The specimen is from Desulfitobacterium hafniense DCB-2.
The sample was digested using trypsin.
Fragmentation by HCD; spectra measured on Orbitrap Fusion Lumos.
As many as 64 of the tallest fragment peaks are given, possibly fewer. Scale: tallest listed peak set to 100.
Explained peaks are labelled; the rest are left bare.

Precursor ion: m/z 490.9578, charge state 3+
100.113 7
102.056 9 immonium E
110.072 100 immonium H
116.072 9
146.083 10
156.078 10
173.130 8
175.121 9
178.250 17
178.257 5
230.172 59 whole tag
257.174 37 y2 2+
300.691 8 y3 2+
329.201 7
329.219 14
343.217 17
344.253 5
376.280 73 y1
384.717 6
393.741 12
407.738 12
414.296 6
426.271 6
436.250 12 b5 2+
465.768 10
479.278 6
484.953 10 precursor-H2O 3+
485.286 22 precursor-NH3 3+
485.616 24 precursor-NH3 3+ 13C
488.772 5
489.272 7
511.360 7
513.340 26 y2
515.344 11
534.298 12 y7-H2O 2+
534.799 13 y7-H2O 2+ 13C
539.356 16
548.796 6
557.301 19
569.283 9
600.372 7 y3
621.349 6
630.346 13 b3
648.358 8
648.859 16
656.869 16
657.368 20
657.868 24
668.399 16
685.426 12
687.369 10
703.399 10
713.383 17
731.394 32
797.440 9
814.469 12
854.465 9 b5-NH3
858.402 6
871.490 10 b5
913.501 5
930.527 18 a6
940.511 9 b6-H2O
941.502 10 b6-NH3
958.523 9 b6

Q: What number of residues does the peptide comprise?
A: Its length is 8 residues.

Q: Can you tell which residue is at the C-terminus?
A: Lysine [K].

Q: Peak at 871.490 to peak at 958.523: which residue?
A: Between the peaks lies a gap of 87.033, matching serine (S), for which the residue mass is 87.032.

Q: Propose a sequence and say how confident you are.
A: [TMT6plex]-RDELQSHK[TMT6plex] [85%]

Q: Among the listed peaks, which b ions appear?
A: b3, b5 and b6.

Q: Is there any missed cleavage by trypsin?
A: After R1; 1 in total.

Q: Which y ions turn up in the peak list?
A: y1, y2 and y3.

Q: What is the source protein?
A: Chromosome partition protein Smc (smc, Q24U48), residues 774 to 781.